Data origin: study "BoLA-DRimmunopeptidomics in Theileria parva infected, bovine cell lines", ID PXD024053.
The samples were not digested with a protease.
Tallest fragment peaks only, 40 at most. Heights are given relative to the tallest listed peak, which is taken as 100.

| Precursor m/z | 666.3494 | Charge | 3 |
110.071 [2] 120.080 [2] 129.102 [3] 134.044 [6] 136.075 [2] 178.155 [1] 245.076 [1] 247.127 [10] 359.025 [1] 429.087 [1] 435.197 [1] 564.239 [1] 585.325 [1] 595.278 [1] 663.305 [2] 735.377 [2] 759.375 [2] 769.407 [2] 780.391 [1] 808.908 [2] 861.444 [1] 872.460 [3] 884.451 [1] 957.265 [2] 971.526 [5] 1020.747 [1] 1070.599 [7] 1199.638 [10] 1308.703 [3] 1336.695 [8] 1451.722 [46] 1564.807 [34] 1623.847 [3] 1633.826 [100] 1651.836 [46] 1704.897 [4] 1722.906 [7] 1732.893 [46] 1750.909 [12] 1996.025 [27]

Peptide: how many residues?
Residue count: 17.

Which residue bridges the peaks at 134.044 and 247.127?
Subtraction gives 113.083, which matches the residue mass of leucine or isoleucine (L/I) (113.084).

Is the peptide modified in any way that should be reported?
No, there is none to report.

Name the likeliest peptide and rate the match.
NPDRYIIVVEHDLSVLD
ID confidence: secure

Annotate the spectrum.
ion	m/z
b14-H2O	1633.83
b12	1451.72
b14	1651.84
b15-H2O	1732.89
b13	1564.81
b15	1750.91
b10	1199.64
y2	247.13
b11	1336.70
b9	1070.60
a15	1722.91
y1	134.04
b8	971.53
a11	1308.70
b7	872.46
a14	1623.85
b6	759.38
Imm-H	110.07
Imm-Y	136.08
y7-H2O	780.39
DRY internal	435.20

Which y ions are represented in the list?
y1 and y2.

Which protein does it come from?
ATP-binding cassette sub-family E member 1 (ABCE1, A4IFE6), residues 264 to 280.

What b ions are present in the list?
b6, b7, b8, b9, b10, b11, b12, b13, b14 and b15.